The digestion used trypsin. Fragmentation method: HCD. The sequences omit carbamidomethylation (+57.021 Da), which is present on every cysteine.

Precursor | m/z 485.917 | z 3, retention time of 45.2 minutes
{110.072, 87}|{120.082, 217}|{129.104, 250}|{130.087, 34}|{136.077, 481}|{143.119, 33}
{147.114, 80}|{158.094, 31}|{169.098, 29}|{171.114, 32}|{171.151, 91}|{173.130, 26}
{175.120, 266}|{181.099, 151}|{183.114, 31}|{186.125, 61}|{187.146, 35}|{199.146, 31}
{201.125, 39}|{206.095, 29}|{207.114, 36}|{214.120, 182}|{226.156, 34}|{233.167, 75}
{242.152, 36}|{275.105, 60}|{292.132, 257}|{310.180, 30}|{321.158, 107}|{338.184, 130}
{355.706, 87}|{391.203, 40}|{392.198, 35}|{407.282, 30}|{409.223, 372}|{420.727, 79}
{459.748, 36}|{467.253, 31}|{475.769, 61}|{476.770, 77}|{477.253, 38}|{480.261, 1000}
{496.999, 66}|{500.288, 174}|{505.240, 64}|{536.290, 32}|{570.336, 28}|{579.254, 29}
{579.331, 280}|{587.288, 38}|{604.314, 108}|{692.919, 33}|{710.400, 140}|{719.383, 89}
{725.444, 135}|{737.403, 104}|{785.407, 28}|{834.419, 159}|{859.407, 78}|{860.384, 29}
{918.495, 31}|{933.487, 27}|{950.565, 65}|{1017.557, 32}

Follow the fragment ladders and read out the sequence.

The precursor, m/z 485.917 with charge state 3+, has neutral mass 1454.729 Da.

The y series is read from the C-terminus and starts from water plus a proton (19.018):
y1 175.120: +156.102 = R
y2 338.184: +163.064 = Y
y3 409.223: +71.039 = A
y4 480.261: +71.038 = A
y5 579.331: +99.070 = V
y7 737.403: +158.072 = perhaps A + S, or G + T (order unknown)
From the final y ion to the full peptide (MH+): 718.33 = an unread stretch

b ladder, read from the N-terminal end, beginning with a proton (1.007):
b2 292.132: +291.125 = perhaps Q + Y (order unknown)
b3 391.203: +99.071 = V
b4 505.240: +114.037 = N
b5 604.314: +99.074 = V

The complement of y 737.403 lies 115.03 from b 604.314: D

These singly charged ions give only part of the sequence: [gap 291.125]VNVD[gap 158.072]VAAYR.

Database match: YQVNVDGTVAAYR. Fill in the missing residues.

YQ accounts for the 291.125 gap (calc. 291.122).
GT accounts for the 158.072 gap (calc. 158.069).
The peptide's calculated mass is 1454.715 Da.

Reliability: confident, 99%
Assigned peaks: {"136.077": "Y immonium", "143.119": "int VA-CO", "158.094": "y1-NH3", "171.114": "int VA", "173.130": "int TV-CO", "175.120": "y1", "183.114": "int TV-H2O", "186.125": "int VN-CO", "201.125": "int TV", "214.120": "int VN", "242.152": "int VAA", "275.105": "b2-NH3", "292.132": "b2", "321.158": "y2-NH3", "338.184": "y2", "391.203": "b3", "392.198": "y3-NH3", "409.223": "y3", "477.253": "a4", "480.261": "y4", "505.240": "b4", "579.331": "y5", "587.288": "b5-NH3", "604.314": "b5", "719.383": "y7-H2O", "737.403": "y7", "834.419": "y8-H2O", "859.407": "b8-H2O", "860.384": "b8-NH3", "933.487": "y9-H2O"}